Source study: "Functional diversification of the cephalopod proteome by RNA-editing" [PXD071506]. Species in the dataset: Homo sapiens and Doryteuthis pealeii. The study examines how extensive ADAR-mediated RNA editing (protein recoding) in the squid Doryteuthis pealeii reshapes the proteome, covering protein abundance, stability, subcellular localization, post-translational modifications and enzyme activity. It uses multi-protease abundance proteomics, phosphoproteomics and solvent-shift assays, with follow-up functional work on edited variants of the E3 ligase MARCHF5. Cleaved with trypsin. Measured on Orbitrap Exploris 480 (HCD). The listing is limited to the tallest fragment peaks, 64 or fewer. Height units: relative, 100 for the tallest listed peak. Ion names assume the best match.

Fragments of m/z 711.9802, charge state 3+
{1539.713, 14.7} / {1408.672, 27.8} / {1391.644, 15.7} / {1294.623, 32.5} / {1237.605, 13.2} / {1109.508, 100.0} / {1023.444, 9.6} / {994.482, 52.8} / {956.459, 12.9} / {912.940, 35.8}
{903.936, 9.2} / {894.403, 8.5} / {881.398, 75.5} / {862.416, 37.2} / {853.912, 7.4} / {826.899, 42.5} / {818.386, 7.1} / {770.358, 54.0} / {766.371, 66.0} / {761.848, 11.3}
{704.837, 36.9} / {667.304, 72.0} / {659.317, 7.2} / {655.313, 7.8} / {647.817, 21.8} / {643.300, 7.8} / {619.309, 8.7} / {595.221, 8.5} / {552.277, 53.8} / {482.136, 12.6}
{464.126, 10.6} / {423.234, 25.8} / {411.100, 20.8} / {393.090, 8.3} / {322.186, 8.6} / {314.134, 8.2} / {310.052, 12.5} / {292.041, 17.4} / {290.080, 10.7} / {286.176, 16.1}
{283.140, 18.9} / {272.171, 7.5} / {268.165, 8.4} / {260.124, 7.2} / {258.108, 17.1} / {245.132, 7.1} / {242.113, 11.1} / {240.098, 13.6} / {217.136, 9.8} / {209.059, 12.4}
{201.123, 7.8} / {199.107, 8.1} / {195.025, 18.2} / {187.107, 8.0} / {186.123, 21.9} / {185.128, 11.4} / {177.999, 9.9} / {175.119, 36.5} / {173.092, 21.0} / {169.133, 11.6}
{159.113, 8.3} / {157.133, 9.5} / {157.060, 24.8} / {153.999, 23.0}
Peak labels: y9 = 1109.508; y7 = 881.398; y5 = 667.304; y6 = 766.371; y13++ = 770.358; y4 = 552.277; y8 = 994.482; y14++ = 826.899; y15++ = 862.416; y12++ = 704.837; y1 = 175.119; y16++ = 912.940; y11 = 1294.623; y12 = 1408.672; y3 = 423.234; internal GK = 186.123; y11++ = 647.817; internal TA = 173.092; b3 = 411.100; a1 = 195.025; b2-H2O = 292.041; internal TAL = 286.176; y12-NH3 = 1391.644; y13 = 1539.713; y10 = 1237.605; y17++ = 956.459; b4 = 482.136; b2 = 310.052; internal AL = 185.128; y13-NH3++ = 761.848; internal STA-H2O = 242.113; b4-H2O = 464.126; internal LM-CO = 217.136; internal AL-CO = 157.133; y16-H2O++ = 903.936; y10++ = 619.309; y2 = 322.186; b5 = 595.221; internal TAL-H2O = 268.165; b3-H2O = 393.090; y15-NH3++ = 853.912; internal STA = 260.124; internal LM = 245.132; y14-NH3++ = 818.386
Assignment: C(+119.00)STALMNGKDLDVDETFR
Confidence: high, 90%
PTMs: cysteinylation on C1
Elemental formula: C86H140N24O33S3
Theoretical neutral mass: 2132.9177 Da
Error: +0.5 ppm
Observed mass: 2132.919 Da
Order taken from the database: none